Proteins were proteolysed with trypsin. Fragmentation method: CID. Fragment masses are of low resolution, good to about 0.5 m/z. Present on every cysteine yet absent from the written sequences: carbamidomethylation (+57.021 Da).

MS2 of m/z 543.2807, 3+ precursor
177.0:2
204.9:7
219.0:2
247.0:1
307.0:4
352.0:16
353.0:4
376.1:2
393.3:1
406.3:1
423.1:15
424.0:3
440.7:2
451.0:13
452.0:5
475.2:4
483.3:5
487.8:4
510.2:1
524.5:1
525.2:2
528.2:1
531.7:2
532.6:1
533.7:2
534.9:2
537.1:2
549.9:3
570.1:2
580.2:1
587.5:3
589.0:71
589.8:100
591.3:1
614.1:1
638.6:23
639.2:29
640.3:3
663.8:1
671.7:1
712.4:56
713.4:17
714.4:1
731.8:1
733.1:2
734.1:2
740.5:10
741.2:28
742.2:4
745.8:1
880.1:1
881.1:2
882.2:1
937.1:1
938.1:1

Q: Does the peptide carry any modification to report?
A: No.

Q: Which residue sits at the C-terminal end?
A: That is arginine (R).

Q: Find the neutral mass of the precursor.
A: Neutral mass = 3 × (m/z − 1.00728) = 1626.820 Da.

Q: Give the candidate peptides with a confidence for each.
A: FGFVPDLTHYLYR
P(correct): 0.99

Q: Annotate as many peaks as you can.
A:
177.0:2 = a2
204.9:7 = b2
219.0:2 = ?
247.0:1 = ?
307.0:4 = ?
352.0:16 = b3
353.0:4 = b3 isotope
376.1:2 = ?
393.3:1 = ?
406.3:1 = ?
423.1:15 = a4
424.0:3 = ?
440.7:2 = ?
451.0:13 = y3 or b4
452.0:5 = ?
475.2:4 = ?
483.3:5 = y7++
487.8:4 = ?
510.2:1 = ?
524.5:1 = ?
525.2:2 = ?
528.2:1 = ?
531.7:2 = ?
532.6:1 = ?
533.7:2 = ?
534.9:2 = ?
537.1:2 = ?
549.9:3 = ?
570.1:2 = ?
580.2:1 = ?
587.5:3 = ?
589.0:71 = y9++ or b10++
589.8:100 = ?
591.3:1 = ?
614.1:1 = ?
638.6:23 = ?
639.2:29 = y10++
640.3:3 = ?
663.8:1 = ?
671.7:1 = ?
712.4:56 = y11++
713.4:17 = ?
714.4:1 = ?
731.8:1 = ?
733.1:2 = ?
734.1:2 = ?
740.5:10 = ?
741.2:28 = y12++
742.2:4 = ?
745.8:1 = ?
880.1:1 = ?
881.1:2 = ?
882.2:1 = ?
937.1:1 = ?
938.1:1 = ?